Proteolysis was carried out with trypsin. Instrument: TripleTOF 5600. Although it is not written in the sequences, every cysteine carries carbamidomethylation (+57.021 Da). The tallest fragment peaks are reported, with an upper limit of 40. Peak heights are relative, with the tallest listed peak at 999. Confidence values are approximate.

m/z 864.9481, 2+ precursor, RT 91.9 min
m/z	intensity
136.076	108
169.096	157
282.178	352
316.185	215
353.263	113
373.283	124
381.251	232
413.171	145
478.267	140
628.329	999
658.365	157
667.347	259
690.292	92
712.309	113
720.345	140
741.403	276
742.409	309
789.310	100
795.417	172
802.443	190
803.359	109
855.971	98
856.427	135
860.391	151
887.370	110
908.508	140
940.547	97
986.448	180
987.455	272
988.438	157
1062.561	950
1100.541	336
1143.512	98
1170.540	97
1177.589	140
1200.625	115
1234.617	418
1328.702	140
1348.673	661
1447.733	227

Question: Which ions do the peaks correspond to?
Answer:
  373.28 y3
  802.44 y7
  1062.56 y9
  1177.59 y10
  1234.62 y11
  1348.67 y12
  1447.73 y13
  169.10 b2
  282.18 b3
  381.25 b4
  667.35 b7
  1170.54 b12
  478.27 b5-NH3
  856.43 precursor-NH3(2+)
  690.29 internal-PYEGGW
  136.08 Imm-Y

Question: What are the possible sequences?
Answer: PALVNGDPYEGGWIIK
Confidence in the match: confident

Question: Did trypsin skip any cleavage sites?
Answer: Missed cleavages: none.